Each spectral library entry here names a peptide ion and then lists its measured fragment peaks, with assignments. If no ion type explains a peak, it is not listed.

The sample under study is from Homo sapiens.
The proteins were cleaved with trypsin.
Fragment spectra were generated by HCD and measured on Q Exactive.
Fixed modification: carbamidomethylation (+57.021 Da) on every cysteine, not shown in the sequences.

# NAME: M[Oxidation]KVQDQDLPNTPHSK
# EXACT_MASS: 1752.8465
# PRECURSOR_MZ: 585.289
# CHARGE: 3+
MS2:
101.071  0.22 "imm(Q)" | 110.072  0.15 "imm(H)" | 129.102  0.29 "y1-H2O+" | 130.087  0.07 "y1-NH3+" | 147.113  0.12 "y1+" | 184.108  0.05 "internal PN-CO"
212.103  0.33 "internal PN" | 212.139  0.04 "b2-CH4SO+" | 228.134  0.05 "internal VQ" | 234.144  0.11 "y2+" | 235.119  0.18 "internal PH" | 244.093  0.11 "internal QD"
276.137  0.13 "b2+" | 313.149  0.11 "internal PNT" | 325.187  0.09 "internal LPN" | 359.118  0.11 "internal DQD" | 371.205  0.08 "y3+" | 375.203  0.14 "b3+"
381.697  0.04 "y7-H2O++" | 390.705  0.21 "y7++" | 431.191  0.10 "b7++" | 450.245  0.08 "y4-H2O+" | 468.257  0.39 "y4+" | 471.258  0.07 "internal KVQD"
503.266  0.08 "b4+" | 547.262  0.04 "internal PNTPH" | 569.304  0.10 "y5+" | 618.290  0.09 "b5+" | 683.354  0.18 "y6+" | 762.381  0.12 "y7-H2O+"
780.400  1.00 "y7+" | 797.375  0.12 "b7-CH4SO+" | 861.377  0.43 "b7+" | 893.471  0.04 "y8+" | 974.460  0.05 "b8+" | 1008.506  0.04 "y9+"
Est. probability: 0.99